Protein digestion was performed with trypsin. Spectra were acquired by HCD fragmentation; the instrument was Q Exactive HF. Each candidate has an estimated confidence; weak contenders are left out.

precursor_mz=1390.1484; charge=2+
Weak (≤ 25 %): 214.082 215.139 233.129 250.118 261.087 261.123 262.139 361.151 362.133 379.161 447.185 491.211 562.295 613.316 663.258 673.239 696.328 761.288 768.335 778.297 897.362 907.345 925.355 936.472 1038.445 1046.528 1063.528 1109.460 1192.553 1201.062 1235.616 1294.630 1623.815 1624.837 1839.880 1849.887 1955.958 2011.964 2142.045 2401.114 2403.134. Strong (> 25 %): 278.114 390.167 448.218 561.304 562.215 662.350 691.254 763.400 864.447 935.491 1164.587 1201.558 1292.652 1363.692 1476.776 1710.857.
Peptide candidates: unassigned
Measured neutral mass: 2778.282 Da